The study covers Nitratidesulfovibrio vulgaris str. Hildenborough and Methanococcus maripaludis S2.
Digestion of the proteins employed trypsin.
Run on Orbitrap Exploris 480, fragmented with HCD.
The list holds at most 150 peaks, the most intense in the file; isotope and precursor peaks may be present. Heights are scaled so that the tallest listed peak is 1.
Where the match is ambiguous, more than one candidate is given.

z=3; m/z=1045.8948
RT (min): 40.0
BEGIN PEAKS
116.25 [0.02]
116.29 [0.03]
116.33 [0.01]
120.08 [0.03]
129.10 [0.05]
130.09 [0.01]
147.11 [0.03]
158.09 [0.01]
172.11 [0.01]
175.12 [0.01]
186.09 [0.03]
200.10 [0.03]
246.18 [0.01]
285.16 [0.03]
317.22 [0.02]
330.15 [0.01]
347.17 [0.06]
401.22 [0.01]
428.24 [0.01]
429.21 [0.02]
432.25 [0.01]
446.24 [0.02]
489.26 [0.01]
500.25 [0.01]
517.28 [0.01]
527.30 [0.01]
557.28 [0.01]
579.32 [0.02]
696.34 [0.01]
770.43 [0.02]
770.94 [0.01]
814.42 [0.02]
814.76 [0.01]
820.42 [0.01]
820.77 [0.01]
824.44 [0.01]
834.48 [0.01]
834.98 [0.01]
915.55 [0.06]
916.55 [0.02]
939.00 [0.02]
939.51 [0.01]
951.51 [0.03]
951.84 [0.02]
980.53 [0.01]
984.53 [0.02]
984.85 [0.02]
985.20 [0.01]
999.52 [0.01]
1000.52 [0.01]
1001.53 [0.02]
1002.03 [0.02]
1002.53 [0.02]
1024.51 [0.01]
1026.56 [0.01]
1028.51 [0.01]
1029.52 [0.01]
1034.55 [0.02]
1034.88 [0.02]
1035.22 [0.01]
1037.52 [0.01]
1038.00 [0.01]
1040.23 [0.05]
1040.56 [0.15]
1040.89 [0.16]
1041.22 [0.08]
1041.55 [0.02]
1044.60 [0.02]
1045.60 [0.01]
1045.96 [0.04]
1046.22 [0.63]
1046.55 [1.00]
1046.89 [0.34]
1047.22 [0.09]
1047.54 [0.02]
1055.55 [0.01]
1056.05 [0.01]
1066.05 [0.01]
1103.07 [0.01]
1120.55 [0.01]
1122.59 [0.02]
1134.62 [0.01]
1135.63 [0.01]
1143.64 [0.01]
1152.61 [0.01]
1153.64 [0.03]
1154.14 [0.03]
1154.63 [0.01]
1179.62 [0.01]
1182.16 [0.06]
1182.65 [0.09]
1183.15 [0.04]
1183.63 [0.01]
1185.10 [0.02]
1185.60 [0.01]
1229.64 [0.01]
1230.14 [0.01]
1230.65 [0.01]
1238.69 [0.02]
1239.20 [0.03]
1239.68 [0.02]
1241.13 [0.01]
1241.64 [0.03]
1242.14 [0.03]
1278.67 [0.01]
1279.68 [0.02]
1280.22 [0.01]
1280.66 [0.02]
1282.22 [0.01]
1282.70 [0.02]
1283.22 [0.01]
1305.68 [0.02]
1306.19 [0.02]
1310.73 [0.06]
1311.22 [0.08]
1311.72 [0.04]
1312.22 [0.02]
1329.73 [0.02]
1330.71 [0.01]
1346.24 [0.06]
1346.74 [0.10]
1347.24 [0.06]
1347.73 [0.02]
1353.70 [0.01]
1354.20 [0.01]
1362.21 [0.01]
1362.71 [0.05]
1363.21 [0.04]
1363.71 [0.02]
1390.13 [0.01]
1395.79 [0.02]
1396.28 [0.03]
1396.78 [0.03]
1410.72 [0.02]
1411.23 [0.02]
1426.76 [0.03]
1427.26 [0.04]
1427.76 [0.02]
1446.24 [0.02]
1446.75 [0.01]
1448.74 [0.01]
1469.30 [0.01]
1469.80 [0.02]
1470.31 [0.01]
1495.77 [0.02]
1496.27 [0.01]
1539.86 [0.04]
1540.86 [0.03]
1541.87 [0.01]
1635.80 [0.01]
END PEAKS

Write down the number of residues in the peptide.
The peptide has 27 residues.

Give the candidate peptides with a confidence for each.
NAVKNKLEELGYRLEEDQLNTVFDAVK
Confidence: 99%

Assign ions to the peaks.
120.08  imm F
129.10  y1-H2O
130.09  y1-NH3
147.11  y1
158.09  a2
186.09  b2
246.18  y2
285.16  b3
317.22  y3
432.25  y4
527.30  b5
579.32  y5
1001.53  b17^2
1026.56  b9
1040.23  parent-NH3^3
1040.56  parent-NH3^3+i
1040.89  parent-NH3^3+2i
1041.22  parent-NH3^3+3i
1055.55  y18^2
1056.05  y18^2+i
1134.62  y10
1135.63  y10+i
1229.64  b21^2
1230.14  b21^2+i
1230.65  b21^2+2i
1241.13  y21^2
1241.64  y21^2+i
1242.14  y21^2+2i
1362.21  y23^2
Further peaks fit a co-eluting peptide: QAFVAGSIGPTGHFVKPLGEVEPAALVAAFR, charge 3, m/z 1046.25; its peaks: y1 175.12, b2 200.10, b3 347.17, b4 446.24, b5 517.28, y9 915.55, y10 1044.60, y13 1329.73, y15 1539.86